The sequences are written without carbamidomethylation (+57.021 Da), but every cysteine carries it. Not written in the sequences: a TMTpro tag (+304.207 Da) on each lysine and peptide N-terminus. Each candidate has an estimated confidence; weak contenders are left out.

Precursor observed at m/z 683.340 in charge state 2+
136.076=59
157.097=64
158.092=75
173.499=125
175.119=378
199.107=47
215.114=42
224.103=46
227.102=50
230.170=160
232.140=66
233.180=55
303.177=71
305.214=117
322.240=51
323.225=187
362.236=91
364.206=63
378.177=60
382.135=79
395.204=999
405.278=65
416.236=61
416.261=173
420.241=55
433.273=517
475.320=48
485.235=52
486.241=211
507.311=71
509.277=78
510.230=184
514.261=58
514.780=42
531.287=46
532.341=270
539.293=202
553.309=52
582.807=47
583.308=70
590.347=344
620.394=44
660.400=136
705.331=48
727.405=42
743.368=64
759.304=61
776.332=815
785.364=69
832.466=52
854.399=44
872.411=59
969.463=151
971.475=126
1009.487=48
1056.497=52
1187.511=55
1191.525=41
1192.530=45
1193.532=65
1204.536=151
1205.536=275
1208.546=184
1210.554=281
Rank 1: GLDHEDYGR (confidence 99%)
PTMs: only the fixed ones
Elemental formula: C52[13C]7H89N15[15N]2O20
Monoisotopic mass: 1364.6645 Da
Explained intensity: 46%
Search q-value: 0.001
Neutral mass: 1364.665 Da
Order taken from the database: none
Fragment matches: 175.119 [y(1)], 232.140 [y(2)], 395.204 [y(3)], 510.230 [y(4)], 776.332 [y(6)], 362.236 [b(1)], 475.320 [b(2)], 590.347 [b(3)], 727.405 [b(4)], 364.206 [b(4)(2+)], 971.475 [b(6)], 486.241 [b(6)(2+)], 158.092 [y(1)-NH3], 215.114 [y(2)-NH3], 378.177 [y(3)-NH3], 759.304 [y(6)-NH3], 382.135 [internal-DHE], 136.076 [imm Y], 305.214 [cleaved tag]

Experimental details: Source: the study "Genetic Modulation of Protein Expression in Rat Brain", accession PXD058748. Sample: Rattus norvegicus. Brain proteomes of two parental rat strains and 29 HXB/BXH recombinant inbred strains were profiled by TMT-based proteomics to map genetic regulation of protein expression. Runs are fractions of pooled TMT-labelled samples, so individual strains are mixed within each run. The sample: material: whole brain. Protease: trypsin. The mass spectrometer used was Orbitrap Fusion, with HCD as the fragmentation method.